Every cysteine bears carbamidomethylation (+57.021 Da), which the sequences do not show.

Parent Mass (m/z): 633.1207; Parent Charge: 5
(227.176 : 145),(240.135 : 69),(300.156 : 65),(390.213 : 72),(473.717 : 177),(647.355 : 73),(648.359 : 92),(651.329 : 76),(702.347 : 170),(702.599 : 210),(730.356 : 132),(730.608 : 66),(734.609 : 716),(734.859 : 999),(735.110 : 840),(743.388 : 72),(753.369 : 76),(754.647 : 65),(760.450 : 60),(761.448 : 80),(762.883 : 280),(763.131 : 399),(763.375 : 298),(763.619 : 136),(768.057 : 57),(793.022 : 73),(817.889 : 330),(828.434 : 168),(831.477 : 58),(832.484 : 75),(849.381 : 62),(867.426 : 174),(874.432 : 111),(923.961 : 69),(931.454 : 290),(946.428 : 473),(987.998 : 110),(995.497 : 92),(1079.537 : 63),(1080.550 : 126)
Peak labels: 390.213 -> y3, 849.381 -> y7, 946.428 -> y8, 473.717 -> y8^2, 651.329 -> y11^2, 768.057 -> y20^3, 227.176 -> b2
Ranking: {"LLEFQNDRGGRALFQDVQKPSQDEWGK": "60%"}
Measured neutral mass: 3160.567 Da

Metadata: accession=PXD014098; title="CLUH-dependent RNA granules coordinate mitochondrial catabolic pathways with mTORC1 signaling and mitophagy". The sample was prepared from Mus musculus. Conditions of this sample: material: primary hepatocytes; genotype: liver-specific Cluh knockout. The proteins underwent trypsin digestion. Instrument and fragmentation method: Q Exactive, HCD.